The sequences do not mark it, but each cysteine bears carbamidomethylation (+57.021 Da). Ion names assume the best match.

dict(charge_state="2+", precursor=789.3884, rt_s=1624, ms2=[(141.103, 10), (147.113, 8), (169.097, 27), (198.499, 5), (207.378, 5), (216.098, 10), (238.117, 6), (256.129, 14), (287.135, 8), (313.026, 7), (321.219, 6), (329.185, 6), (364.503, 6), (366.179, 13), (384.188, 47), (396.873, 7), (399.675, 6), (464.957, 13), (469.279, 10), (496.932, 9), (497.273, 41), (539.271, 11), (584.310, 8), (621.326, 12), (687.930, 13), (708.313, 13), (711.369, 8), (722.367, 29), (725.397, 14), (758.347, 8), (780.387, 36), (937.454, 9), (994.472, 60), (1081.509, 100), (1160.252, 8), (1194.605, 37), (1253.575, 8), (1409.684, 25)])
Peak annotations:
mz,ion
147.113,y1 +K
621.326,y7
722.367,y8 +T
937.454,y10 +SQ
994.472,y11 +G
1081.509,y12 +S
1194.605,y13 +L
1409.684,y15 +SQ
169.097,b2 +PA
256.129,b3 +S
384.188,b4 +Q
497.273,b5 +L
584.310,b6 +S
238.117,b3-H2O
366.179,b4-H2O
141.103,a2
469.279,a5
780.387,precursor-H2O^2
216.098,int(SQ)
287.135,int(ASQ)
329.185,int(SQL)
Leading candidate: PASQLSGSQTGGSSSVK (0.99)
PTMs: none; Calculated mass: 1576.7693 Da; Explained intensity: 78%; Protein match: Cyclin-dependent kinase 5 activator 1 (CDK5R1, Q15078); Protein positions: 110-126; Species: Homo sapiens; Order not fixed by the main ion series: P1-A2, S8-Q9, G11-V16

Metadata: The sample is from Homo sapiens. The technique used to fragment the peptides was HCD.